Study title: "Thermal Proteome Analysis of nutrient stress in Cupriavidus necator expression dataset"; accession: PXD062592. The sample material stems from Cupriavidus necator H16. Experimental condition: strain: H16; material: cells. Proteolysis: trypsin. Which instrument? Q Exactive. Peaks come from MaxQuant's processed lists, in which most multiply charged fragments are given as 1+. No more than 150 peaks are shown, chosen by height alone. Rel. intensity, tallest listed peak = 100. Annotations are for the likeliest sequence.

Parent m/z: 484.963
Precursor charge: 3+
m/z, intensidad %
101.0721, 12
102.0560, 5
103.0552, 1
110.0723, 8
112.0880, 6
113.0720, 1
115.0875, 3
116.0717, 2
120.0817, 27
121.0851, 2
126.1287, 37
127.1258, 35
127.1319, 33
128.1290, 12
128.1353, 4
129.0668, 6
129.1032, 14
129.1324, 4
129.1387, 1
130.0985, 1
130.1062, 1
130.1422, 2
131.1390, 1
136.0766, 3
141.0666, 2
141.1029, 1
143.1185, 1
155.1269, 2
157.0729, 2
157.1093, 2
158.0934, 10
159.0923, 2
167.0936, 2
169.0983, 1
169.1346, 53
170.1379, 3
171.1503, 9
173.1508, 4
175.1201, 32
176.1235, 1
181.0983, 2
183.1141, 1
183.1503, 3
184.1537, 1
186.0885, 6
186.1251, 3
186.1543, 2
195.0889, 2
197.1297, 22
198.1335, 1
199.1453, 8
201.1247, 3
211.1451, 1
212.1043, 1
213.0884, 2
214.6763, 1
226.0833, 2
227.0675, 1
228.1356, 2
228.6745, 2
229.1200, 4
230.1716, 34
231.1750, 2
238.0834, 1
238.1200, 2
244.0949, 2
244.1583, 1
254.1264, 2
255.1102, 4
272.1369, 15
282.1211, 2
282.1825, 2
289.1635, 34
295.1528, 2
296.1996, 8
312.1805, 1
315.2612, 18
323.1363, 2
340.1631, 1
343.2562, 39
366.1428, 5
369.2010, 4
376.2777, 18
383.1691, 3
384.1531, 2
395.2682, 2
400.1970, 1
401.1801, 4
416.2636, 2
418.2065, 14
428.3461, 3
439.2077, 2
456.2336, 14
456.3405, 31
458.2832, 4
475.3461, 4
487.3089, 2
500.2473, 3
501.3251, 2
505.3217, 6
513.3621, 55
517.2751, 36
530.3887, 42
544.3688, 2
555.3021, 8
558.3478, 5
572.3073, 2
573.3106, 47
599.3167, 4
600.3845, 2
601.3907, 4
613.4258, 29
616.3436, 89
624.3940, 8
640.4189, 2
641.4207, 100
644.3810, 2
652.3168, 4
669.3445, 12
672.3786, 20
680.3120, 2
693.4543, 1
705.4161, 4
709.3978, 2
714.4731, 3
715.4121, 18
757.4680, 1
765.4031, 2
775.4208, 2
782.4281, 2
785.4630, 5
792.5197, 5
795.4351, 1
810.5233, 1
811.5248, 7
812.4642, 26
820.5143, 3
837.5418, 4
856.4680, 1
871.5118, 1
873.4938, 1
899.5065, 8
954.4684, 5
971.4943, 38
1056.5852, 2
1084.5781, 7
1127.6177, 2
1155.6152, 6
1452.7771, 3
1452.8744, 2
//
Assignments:
y1 175.1201
y2 289.1635
y3 418.2065
y4 517.2751
y5 616.3436
y6 715.4121
y7 812.4642
b1 343.2562
b2 456.3405
b3 513.3621
b4 641.4207
b6 837.5418
y1-H2O 157.1093
y1-NH3 158.0934
y2-NH3 272.1369
y3-H2O 400.1970
y3-NH3 401.1801
y4-NH3 500.2473
y5-NH3 599.3167
y7-NH3 795.4351
b4-NH3 624.3940
b6-NH3 820.5143
a1 315.2612
a2 428.3461
a4 613.4258
precursor 1452.8744
int PV-CO 169.1346
int VV-CO 171.1503
int GQ 186.0885
int PV 197.1297
int VV 199.1453
int VE-CO 201.1247
int EN-H2O 226.0833
int VE 229.1200
int EN 244.0949
int PVV 296.1996
int PVVV 395.2682
immonium Q 101.0721
immonium E 102.0560
immonium R-NH3 112.0880
cleaved tag 230.1716
tag reporter 126.1287
tag reporter 127.1258
tag reporter 127.1319
tag reporter 128.1290
tag reporter 128.1353
tag reporter 129.1324
tag reporter 129.1387
tag reporter 130.1422
tag reporter 131.1390
int PV-CO iso1 170.1379
y1 iso1 176.1235
int PV iso1 198.1335
cleaved tag iso1 231.1750
Best hit: (tmt)-ILGQPVVVENR
Confidence in the match: medium
Not ruled out: (tmt)-LLGQPVVVENR (very low)
Leucine and isoleucine cannot be told apart here.
Precursor neutral mass: 1451.867 Da